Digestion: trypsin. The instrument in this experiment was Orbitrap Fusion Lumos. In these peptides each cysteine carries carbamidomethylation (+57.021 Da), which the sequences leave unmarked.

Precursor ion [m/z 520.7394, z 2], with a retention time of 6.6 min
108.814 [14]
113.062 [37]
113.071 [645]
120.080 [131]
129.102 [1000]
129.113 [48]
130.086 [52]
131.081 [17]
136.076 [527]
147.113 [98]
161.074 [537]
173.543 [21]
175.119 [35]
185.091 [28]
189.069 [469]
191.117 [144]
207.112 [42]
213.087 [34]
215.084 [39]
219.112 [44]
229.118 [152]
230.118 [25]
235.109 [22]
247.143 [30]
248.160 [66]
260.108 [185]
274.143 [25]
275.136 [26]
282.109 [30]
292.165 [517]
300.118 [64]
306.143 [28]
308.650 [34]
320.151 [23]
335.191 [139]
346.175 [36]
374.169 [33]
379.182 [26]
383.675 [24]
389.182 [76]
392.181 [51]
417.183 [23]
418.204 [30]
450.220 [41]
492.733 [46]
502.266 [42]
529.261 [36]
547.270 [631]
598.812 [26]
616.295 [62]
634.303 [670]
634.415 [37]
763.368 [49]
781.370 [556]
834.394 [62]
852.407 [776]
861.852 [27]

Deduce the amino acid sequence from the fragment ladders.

The precursor ion (m/z 520.7394, charge 2+) has a neutral mass of 1039.464 Da.

From a start of water plus a proton (19.018), the y ions read from the C-terminal end:
y1 147.113: +128.095 = K
y2 248.160: +101.047 = T
y3 335.191: +87.031 = S
y4 450.220: +115.029 = D
y5 547.270: +97.050 = P
y6 634.303: +87.033 = S
y7 781.370: +147.067 = F
y8 852.407: +71.037 = A
Last y ion to MH+: 188.06 = possibly G + M, or S + T (order not shown)

Reading from the N-terminal end, the b series starts at a proton (1.007):
b2 189.069: +188.062 = possibly G + M, or S + T (order not shown)
b3 260.108: +71.039 = A

From these steps alone: <gap 188.062>AFSPDSTK.

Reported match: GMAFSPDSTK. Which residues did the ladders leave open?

The gap of 188.062 is GM, calculated 188.062.
The whole peptide comes to 1039.464 Da, against 1039.464 measured.

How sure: 0.99
Fragment ions:
147.113 → y1+
248.160 → y2+
335.191 → y3+
450.220 → y4+
547.270 → y5+
274.143 → y5++
634.303 → y6+
781.370 → y7+
852.407 → y8+
189.069 → b2+
260.108 → b3+
129.102 → y1-H2O+
130.086 → y1-NH3+
529.261 → y5-H2O+
616.295 → y6-H2O+
308.650 → y6-H2O++
763.368 → y7-H2O+
834.394 → y8-H2O+
161.074 → a2+
185.091 → SP internal
191.117 → AF-CO internal
207.112 → FS-CO internal
213.087 → PD internal
219.112 → AF internal
235.109 → FS internal
282.109 → SPD-H2O internal
300.118 → SPD internal
306.143 → AFS internal
120.080 → imm F